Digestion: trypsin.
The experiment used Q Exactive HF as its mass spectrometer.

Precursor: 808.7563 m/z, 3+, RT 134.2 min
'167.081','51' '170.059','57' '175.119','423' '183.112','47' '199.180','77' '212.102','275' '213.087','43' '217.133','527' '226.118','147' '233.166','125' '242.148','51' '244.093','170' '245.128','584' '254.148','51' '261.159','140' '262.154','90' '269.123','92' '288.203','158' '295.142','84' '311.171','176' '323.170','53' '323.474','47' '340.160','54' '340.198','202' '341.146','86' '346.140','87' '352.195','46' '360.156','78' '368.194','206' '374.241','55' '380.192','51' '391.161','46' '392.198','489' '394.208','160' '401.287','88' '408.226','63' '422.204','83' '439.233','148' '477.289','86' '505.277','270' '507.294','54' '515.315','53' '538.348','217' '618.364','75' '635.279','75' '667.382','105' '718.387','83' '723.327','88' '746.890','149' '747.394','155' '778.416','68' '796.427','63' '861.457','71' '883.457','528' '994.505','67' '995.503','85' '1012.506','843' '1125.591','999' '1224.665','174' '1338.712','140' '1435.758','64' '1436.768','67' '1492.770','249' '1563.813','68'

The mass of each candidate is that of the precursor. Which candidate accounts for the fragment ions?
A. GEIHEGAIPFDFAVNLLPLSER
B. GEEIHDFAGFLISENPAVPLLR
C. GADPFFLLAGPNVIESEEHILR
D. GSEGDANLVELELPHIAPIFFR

The answer is GADPFFLLAGPNVIESEEHILR, option C.

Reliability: 99%
Peak identities: 175.119 y_1 | 212.102 PN internal | 213.087 DP internal | 217.133 PF-CO internal | 226.118 AGP internal | 242.148 LAG internal | 244.093 b_3 | 245.128 PF internal | 261.159 y_4-NH3 2+ | 269.123 GPN internal | 288.203 y_2 | 295.142 FF internal | 311.171 PNV internal | 340.160 AGPN internal | 341.146 b_4 | 360.156 DPF internal | 368.194 GPNV internal | 374.241 FLL internal | 380.192 EHI internal | 392.198 PFF internal | 401.287 y_3 | 408.226 FFL internal | 538.348 y_4 | 618.364 PFFLL internal | 635.279 b_6 | 667.382 y_5 | 718.387 y_12 2+ | 746.890 y_13 2+ | 747.394 y_13 2+ isotope | 778.416 y_6-H2O | 796.427 y_6 | 861.457 b_8 | 883.457 y_7 | 994.505 y_8-H2O | 1012.506 y_8 | 1125.591 y_9 | 1224.665 y_10 | 1338.712 y_11 | 1435.758 y_12 | 1436.768 y_12 isotope | 1492.770 y_13 | 1563.813 y_14